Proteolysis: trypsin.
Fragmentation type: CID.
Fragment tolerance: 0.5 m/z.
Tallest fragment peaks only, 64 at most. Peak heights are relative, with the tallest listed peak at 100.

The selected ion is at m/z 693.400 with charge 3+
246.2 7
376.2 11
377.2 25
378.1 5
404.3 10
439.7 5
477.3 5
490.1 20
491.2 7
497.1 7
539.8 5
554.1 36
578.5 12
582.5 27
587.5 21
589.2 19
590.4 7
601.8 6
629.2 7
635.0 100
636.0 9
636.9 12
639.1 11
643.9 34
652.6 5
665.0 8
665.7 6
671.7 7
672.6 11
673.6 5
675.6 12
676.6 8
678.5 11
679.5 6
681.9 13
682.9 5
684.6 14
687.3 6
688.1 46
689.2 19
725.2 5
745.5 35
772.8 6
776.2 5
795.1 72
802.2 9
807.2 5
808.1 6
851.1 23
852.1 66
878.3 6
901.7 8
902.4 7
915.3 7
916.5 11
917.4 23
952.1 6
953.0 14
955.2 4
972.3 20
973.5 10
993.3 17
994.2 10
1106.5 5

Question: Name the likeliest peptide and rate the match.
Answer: [+229.1629]-TISYIADIGNIVVLMAR
P(correct): 0.99

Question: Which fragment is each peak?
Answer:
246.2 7 ?
376.2 11 ?
377.2 25 y3
378.1 5 y3 13C
404.3 10 ?
439.7 5 ?
477.3 5 ?
490.1 20 y4
491.2 7 y4 13C
497.1 7 ?
539.8 5 ?
554.1 36 b8++
578.5 12 ?
582.5 27 b9++
587.5 21 ?
589.2 19 y5
590.4 7 ?
601.8 6 ?
629.2 7 ?
635.0 100 ?
636.0 9 ?
636.9 12 ?
639.1 11 b10++
643.9 34 ?
652.6 5 ?
665.0 8 ?
665.7 6 ?
671.7 7 ?
672.6 11 ?
673.6 5 ?
675.6 12 ?
676.6 8 ?
678.5 11 ?
679.5 6 ?
681.9 13 ?
682.9 5 ?
684.6 14 ?
687.3 6 ?
688.1 46 y6
689.2 19 y6 13C
725.2 5 ?
745.5 35 b12++
772.8 6 ?
776.2 5 ?
795.1 72 b13++
802.2 9 ?
807.2 5 b5
808.1 6 ?
851.1 23 b14++
852.1 66 ?
878.3 6 b6
901.7 8 ?
902.4 7 ?
915.3 7 y8
916.5 11 ?
917.4 23 b15++
952.1 6 ?
953.0 14 b16++
955.2 4 ?
972.3 20 y9
973.5 10 y9 13C
993.3 17 b7
994.2 10 b7 13C
1106.5 5 b8

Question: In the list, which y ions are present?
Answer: y3, y4, y5, y6, y8 and y9.

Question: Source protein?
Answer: Amyloid-beta A4 precursor protein-binding family A member 1 (Apba1, B2RUJ5), residues 549 to 565 (other genes whose proteins hold it: 1).

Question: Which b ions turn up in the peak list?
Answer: b5, b6, b7, b8, b9, b10, b12, b13, b14, b15 and b16.

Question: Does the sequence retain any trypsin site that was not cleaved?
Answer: There are none.